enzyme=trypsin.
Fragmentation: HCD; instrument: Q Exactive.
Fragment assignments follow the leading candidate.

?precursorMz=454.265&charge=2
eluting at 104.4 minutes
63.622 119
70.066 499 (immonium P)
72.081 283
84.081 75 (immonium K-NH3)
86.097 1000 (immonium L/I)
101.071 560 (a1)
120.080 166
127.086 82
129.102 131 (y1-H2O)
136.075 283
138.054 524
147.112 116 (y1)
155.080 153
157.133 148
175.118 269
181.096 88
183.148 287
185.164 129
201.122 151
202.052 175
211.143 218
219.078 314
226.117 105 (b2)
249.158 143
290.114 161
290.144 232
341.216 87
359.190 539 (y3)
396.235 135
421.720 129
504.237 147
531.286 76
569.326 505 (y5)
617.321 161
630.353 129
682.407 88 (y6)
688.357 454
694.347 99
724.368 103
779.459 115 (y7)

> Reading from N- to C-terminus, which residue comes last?
K, lysine.

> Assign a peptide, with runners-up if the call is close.
(cam)-APIPIPDK (good)

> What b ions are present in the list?
b2.

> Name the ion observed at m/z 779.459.
m/z 779.459 is labelled y7, which refers to the last 7 residues (PIPIPDK), charge 1+.

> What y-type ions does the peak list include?
y1, y3, y5, y6 and y7.

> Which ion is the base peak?
The peak at m/z 86.097 comes from immonium L/I, that is, the immonium ion of leucine or isoleucine.